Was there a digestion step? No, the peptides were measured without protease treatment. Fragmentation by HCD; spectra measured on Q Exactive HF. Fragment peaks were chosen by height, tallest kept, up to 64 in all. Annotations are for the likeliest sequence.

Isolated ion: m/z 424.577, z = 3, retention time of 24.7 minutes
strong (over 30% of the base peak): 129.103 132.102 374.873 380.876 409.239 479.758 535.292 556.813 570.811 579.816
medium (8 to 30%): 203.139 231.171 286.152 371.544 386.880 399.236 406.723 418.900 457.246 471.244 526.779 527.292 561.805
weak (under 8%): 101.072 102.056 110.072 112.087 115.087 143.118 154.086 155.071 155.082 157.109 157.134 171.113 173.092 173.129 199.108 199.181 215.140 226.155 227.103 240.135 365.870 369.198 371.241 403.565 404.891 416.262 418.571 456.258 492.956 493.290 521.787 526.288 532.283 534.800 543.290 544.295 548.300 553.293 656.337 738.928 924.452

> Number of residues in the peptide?
10 residues long.

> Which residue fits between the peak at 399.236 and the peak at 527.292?
Difference 128.056, in line with glutamine (Q) (residue mass 128.059).

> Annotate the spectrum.
132.102 is y1+ +L, 203.139 is y2+ +A, 286.152 is b2+ +RE, 399.236 is b3+ +L, 527.292 is b4+ +Q, 656.337 is b5+ +E, 406.723 is b6++ +R, 471.244 is b7++ +E, 535.292 is b8++ +K, 570.811 is b9++ +A, 924.452 is b7-NH3+, 526.288 is b8-H2O++, 526.779 is b8-NH3++, 561.805 is b9-H2O++, 371.241 is a3+, 418.571 is p-H2O+++, 418.900 is p-NH3+++, 543.290 is internal EREK, 101.072 is immonium Q, 102.056 is immonium E, 112.087 is immonium R-NH3

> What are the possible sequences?
RELQEREKAL
Probability: 99%

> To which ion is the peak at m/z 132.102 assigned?
The signal at m/z 132.102 corresponds to y1+, namely the last residue (L), charge 1+.

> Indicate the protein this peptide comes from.
Inner centromere protein (INCENP, Q9NQS7), residues 735 to 744.

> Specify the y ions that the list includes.
y1 and y2.

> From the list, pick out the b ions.
b2, b3, b4, b5, b6, b7, b8 and b9.